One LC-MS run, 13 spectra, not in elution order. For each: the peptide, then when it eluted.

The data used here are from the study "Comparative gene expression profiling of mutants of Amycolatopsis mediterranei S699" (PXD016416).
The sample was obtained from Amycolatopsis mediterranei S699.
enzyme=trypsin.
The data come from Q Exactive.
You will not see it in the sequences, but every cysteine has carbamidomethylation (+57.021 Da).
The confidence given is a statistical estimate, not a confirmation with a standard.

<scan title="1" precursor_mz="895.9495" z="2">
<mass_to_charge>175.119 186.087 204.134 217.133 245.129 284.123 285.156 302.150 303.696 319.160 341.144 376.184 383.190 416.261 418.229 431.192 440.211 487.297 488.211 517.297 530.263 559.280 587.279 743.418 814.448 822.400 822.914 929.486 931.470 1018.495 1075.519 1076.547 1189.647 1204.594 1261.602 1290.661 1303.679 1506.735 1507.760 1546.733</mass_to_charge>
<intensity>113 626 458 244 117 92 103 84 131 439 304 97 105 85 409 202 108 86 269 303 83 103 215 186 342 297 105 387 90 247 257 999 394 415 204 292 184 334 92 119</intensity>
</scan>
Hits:
#1 GQVTDTLFDANAAALQR (90%)
Fragment ions: y1 at 175.119, b2 at 186.087, b3 at 285.156, int. LFD at 376.184, y3 at 416.261, y4 at 487.297, y10-NH3++ at 530.263, y7 at 743.418, y8 at 814.448, y9 at 929.486, y10 at 1076.547, y11 at 1189.647, y12 at 1290.661, y14 at 1506.735
RT: 46.1 min

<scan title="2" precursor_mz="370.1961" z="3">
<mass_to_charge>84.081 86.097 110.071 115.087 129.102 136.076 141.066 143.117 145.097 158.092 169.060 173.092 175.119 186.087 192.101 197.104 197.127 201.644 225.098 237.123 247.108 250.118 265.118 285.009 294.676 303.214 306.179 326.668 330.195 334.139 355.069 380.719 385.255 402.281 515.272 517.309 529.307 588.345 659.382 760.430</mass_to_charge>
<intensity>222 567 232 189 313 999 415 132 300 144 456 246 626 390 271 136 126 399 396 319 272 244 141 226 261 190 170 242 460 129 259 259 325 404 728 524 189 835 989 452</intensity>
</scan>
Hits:
#1 ANYTAADVKR (99%)
Fragment ions: K-NH3 immonium at 84.081, Y immonium at 136.076, int. TA-CO at 145.097, a2 at 158.092, b2-NH3 at 169.060, int. TA at 173.092, y1 at 175.119, b2 at 186.087, y3++ at 201.644, int. YT-CO at 237.123, int. YT-H2O at 247.108, int. YT at 265.118, y5++ at 294.676, y2 at 303.214, y6++ at 330.195, y7++ at 380.719, y3-NH3 at 385.255, y3 at 402.281, y4 at 517.309, y5 at 588.345, y6 at 659.382, y7 at 760.430
RT: 23.9 min

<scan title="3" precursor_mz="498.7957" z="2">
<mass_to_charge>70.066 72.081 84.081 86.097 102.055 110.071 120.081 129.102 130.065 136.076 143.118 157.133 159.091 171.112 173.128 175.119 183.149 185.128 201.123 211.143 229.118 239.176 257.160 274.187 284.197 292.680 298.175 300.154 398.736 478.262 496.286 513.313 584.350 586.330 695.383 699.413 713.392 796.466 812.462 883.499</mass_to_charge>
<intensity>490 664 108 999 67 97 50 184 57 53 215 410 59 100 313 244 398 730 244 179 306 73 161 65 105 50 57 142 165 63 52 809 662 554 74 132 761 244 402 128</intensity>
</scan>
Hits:
#1 LAVEAPAAVR (99%)
Fragment ions: P immonium at 70.066, V immonium at 72.081, L/I immonium at 86.097, E immonium at 102.055, int. AV-CO at 143.118, a2 at 157.133, int. AV at 171.112, y1 at 175.119, b2 at 185.128, int. VE at 229.118, y5++ at 257.160, y2 at 274.187, b3 at 284.197, y6++ at 292.680, int. AVE at 300.154, y5-NH3 at 496.286, y5 at 513.313, y6 at 584.350, y7-H2O at 695.383, y7 at 713.392, y8 at 812.462, y9 at 883.499
Further peaks fit a co-eluting peptide: SIPISPQVR (2+, m/z 498.80): b2 at 201.123, b3 at 298.175, y5 at 586.330, y6 at 699.413, y7 at 796.466
RT: 33.6 min

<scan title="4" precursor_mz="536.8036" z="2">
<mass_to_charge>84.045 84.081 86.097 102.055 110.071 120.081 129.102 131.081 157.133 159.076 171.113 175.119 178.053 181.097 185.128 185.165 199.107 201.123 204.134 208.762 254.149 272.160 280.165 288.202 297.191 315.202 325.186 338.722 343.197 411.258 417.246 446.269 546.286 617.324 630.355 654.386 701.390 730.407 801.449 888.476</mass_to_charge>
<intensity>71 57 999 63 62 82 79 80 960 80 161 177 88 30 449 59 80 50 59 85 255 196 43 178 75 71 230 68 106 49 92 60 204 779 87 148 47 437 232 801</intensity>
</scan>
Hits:
#1 ALSAIAEEIR (99%)
Fragment ions: E-H2O immonium at 84.045, L/I immonium at 86.097, E immonium at 102.055, int. SA-CO at 131.081, a2 at 157.133, int. SA at 159.076, y1 at 175.119, b2 at 185.128, int. LS at 201.123, b3-H2O at 254.149, b3 at 272.160, y2 at 288.202, a4 at 315.202, b4-H2O at 325.186, b4 at 343.197, y3 at 417.246, y4 at 546.286, y5 at 617.324, y6 at 730.407, y7 at 801.449, y8 at 888.476
RT: 40.0 min

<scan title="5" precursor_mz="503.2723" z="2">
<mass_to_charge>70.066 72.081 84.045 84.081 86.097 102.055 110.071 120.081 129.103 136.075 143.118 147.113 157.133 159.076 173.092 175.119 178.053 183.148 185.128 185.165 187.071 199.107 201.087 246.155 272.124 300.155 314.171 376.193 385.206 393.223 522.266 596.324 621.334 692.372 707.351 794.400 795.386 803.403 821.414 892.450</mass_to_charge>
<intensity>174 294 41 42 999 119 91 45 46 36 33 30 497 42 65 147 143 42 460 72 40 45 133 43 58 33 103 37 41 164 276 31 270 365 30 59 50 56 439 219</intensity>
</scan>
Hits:
#1 LAEAVEFAR (99%)
Fragment ions: V immonium at 72.081, E-H2O immonium at 84.045, L/I immonium at 86.097, E immonium at 102.055, F immonium at 120.081, a2 at 157.133, int. AE-CO at 173.092, y1 at 175.119, b2 at 185.128, int. AE at 201.087, y2 at 246.155, int. AEA at 272.124, int. EAV at 300.155, b3 at 314.171, y3-NH3 at 376.193, b4 at 385.206, y3 at 393.223, y4 at 522.266, y5 at 621.334, y6 at 692.372, y7-H2O at 803.403, y7 at 821.414, y8 at 892.450
RT: 35.8 min

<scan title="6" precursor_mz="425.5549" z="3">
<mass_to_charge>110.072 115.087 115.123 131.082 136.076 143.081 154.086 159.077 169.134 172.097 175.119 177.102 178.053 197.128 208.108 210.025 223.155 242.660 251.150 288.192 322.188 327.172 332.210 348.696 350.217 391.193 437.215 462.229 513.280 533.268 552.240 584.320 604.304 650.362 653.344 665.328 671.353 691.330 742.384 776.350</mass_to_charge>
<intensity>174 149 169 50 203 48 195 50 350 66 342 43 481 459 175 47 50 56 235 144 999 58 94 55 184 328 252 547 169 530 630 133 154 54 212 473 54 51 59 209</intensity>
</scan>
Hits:
#1 HLVYASAAASER (99%)
Fragment ions: H immonium at 110.072, int. AA-CO at 115.087, int. AS-CO at 131.082, Y immonium at 136.076, int. AA at 143.081, int. AS at 159.077, y1 at 175.119, a2 at 223.155, b2 at 251.150, b6-H2O++ at 327.172, b3-H2O at 332.210, b3 at 350.217, y3 at 391.193, y4 at 462.229, b4 at 513.280, y5 at 533.268, b5 at 584.320, y6 at 604.304, b6-H2O at 653.344, b6 at 671.353, y7 at 691.330, b7 at 742.384
RT: 28.5 min

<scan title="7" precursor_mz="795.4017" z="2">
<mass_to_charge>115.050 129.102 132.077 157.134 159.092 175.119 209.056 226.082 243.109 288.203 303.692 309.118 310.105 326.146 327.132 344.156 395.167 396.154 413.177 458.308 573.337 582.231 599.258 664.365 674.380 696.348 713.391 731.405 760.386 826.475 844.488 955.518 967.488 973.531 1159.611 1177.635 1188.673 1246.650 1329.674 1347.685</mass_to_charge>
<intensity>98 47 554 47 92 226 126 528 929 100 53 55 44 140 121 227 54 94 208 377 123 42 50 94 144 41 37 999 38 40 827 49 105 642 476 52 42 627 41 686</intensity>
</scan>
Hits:
#1 NQTSWELGTDAVIR (99%)
Fragment ions: W immonium at 159.092, y1 at 175.119, b2-NH3 at 226.082, b2 at 243.109, y2 at 288.203, b3-H2O at 326.146, b3-NH3 at 327.132, b3 at 344.156, b4-H2O at 413.177, y4 at 458.308, y5 at 573.337, b5-H2O at 599.258, y6 at 674.380, y7-H2O at 713.391, y7 at 731.405, y8-H2O at 826.475, y8 at 844.488, y9-H2O at 955.518, y9 at 973.531, y10 at 1159.611, y11 at 1246.650, y12-H2O at 1329.674, y12 at 1347.685
RT: 44.2 min

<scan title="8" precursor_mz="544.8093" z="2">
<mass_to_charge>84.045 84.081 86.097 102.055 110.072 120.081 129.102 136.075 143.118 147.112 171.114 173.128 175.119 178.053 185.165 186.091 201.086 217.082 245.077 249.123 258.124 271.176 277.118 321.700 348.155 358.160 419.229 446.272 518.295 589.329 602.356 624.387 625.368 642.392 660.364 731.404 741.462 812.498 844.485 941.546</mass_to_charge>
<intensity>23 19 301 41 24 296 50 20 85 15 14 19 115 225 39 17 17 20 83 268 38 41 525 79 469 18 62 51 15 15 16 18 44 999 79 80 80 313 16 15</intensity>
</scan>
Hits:
#1 FEAVPVGITR (99%)
Fragment ions: E-H2O immonium at 84.045, L/I immonium at 86.097, E immonium at 102.055, F immonium at 120.081, int. AV-CO at 143.118, int. AV at 171.114, y1 at 175.119, int. EA at 201.086, a2 at 249.123, b2 at 277.118, y6++ at 321.700, b3 at 348.155, y4 at 446.272, y6-H2O at 624.387, y6-NH3 at 625.368, y6 at 642.392, y7 at 741.462, y8 at 812.498, y9 at 941.546
Further peaks fit a co-eluting peptide: DELAAALTER (2+, m/z 544.78): b2 at 245.077, b3 at 358.160, y4 at 518.295, y5 at 589.329, y6 at 660.364, y7 at 731.404, y8 at 844.485
RT: 39.6 min

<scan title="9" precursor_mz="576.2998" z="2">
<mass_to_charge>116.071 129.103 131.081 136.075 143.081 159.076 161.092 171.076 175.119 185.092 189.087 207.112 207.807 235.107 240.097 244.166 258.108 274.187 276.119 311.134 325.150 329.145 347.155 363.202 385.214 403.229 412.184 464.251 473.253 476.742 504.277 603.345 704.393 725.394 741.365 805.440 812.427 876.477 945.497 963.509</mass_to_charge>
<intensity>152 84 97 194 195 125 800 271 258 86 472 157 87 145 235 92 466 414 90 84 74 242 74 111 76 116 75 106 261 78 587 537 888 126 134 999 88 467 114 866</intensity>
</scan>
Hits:
#1 TSSATTVTEVR (99%)
Fragment ions: int. SA-CO at 131.081, int. SA at 159.076, a2 at 161.092, b2-H2O at 171.076, y1 at 175.119, b2 at 189.087, b3-H2O at 258.108, y2 at 274.187, b3 at 276.119, b4-H2O at 329.145, b4 at 347.155, y3-H2O at 385.214, y3 at 403.229, y9-H2O++ at 473.253, y4 at 504.277, y5 at 603.345, y6 at 704.393, y7 at 805.440, y8 at 876.477, y9-H2O at 945.497, y9 at 963.509
RT: 25.8 min

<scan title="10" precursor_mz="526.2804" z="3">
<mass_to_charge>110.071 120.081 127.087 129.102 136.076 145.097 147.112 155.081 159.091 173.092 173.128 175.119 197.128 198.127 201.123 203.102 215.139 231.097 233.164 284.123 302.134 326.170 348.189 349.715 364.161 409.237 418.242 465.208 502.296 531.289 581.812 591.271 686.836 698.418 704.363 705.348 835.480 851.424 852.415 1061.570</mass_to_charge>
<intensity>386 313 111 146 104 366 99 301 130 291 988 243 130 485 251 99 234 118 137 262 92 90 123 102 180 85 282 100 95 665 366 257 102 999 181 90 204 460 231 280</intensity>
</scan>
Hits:
#1 ATEITPEHPVLVDR (99%)
Fragment ions: H immonium at 110.071, a2 at 145.097, b2-H2O at 155.081, b2 at 173.092, y1 at 175.119, int. PV at 197.128, int. TE-CO at 203.102, int. IT at 215.139, int. TE at 231.097, b3-H2O at 284.123, b3 at 302.134, y6++ at 349.715, int. PEH at 364.161, y7-H2O++ at 409.237, y7++ at 418.242, int. TPEH at 465.208, y4 at 502.296, y9++ at 531.289, y10++ at 581.812, y6 at 698.418, y7 at 835.480, y9 at 1061.570
Further peaks fit a co-eluting peptide: SIFLNENSK (2+, m/z 526.27): y1 at 147.112, b2 at 201.123, b3 at 348.189, y5 at 591.271, b6 at 704.363, y7 at 851.424
RT: 43.0 min

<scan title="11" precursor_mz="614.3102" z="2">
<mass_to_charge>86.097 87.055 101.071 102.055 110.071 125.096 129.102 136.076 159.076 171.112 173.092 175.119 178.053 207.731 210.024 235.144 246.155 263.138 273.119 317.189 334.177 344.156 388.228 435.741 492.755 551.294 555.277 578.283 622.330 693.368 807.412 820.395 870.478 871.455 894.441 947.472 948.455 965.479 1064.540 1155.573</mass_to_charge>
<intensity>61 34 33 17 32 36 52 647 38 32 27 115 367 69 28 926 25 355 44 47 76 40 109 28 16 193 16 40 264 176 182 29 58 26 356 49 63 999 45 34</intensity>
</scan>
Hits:
#1 YVASNAAYAAAR (99%)
Fragment ions: N immonium at 87.055, Y immonium at 136.076, int. AS at 159.076, int. VA at 171.112, y1 at 175.119, a2 at 235.144, y2 at 246.155, b2 at 263.138, int. ASN at 273.119, y3 at 317.189, b3 at 334.177, int. ASNA at 344.156, y4 at 388.228, y5 at 551.294, y6 at 622.330, y7 at 693.368, y8 at 807.412, y9 at 894.441, y10-H2O at 947.472, y10-NH3 at 948.455, y10 at 965.479, y11 at 1064.540
RT: 29.2 min

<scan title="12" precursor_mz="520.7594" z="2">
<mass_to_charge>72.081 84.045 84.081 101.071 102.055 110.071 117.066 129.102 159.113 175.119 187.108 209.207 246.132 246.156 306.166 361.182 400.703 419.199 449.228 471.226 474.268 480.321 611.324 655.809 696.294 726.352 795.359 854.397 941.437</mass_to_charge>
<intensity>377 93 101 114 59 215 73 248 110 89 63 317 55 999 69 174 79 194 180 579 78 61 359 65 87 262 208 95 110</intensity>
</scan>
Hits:
#1 VSQDHLDAR (99%)
Fragment ions: V immonium at 72.081, Q-NH3 immonium at 84.045, Q immonium at 101.071, H immonium at 110.071, a2 at 159.113, y1 at 175.119, b2 at 187.108, y2 at 246.156, y5++ at 306.166, y3 at 361.182, y7-NH3++ at 419.199, y8++ at 471.226, y4 at 474.268, y5 at 611.324, y6 at 726.352, b7 at 795.359, y8 at 941.437
RT: 21.8 min

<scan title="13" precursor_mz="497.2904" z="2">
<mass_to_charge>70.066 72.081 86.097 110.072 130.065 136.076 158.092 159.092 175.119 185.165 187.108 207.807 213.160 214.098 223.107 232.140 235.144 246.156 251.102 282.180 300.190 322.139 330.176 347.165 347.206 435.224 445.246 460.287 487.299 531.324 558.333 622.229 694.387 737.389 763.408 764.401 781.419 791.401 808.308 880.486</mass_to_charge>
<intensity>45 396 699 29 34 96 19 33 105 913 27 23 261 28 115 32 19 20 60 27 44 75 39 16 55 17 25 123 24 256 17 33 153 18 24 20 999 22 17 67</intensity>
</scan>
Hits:
#1 LVSYALTAR (99%)
Fragment ions: V immonium at 72.081, L/I immonium at 86.097, Y immonium at 136.076, y1-NH3 at 158.092, y1 at 175.119, a2 at 185.165, int. VS at 187.108, b2 at 213.160, int. SY-CO at 223.107, y2 at 246.156, int. SY at 251.102, b3-H2O at 282.180, b3 at 300.190, int. SYA at 322.139, y3-NH3 at 330.176, y3 at 347.206, int. SYAL at 435.224, b4-H2O at 445.246, y4 at 460.287, y5 at 531.324, y6 at 694.387, y7-H2O at 763.408, y7 at 781.419, y8 at 880.486
RT: 35.7 min